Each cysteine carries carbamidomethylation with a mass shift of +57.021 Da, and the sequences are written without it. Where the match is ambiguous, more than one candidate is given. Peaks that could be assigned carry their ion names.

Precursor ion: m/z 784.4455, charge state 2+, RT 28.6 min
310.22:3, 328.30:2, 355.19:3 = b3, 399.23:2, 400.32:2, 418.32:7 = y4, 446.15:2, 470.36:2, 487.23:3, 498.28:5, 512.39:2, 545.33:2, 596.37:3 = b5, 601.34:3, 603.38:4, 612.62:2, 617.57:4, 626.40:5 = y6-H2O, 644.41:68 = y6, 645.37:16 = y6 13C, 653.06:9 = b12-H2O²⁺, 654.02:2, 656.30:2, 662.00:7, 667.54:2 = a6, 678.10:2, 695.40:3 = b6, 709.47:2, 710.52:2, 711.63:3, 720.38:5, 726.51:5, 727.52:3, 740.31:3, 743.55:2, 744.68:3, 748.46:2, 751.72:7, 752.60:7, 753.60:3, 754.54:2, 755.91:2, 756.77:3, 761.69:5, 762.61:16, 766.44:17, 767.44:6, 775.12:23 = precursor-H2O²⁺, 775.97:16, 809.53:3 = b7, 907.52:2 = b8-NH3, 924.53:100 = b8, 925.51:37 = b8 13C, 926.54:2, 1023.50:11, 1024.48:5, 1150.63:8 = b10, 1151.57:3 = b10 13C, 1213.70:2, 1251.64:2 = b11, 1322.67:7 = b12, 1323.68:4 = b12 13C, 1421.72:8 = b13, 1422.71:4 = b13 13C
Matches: {"VVRLQVNDPETAVK": 0.99}
Chemical formula: C68H118N20O22; Theoretical neutral mass: 1566.8730 Da; Bonds covered: 9 of 13; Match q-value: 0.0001; Neutral mass: 1566.876 Da; Residues whose order the peaks leave open: V1-R3, L4-Q5, P9-E10

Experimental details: Sample details: run type: standard; material: synthetic tryptic peptide pool. Spectra were recorded on Orbitrap Fusion ETD using CID fragmentation. Low-resolution MS/MS; allow 0.5 m/z on fragment masses. Origin: chemical peptide synthesis.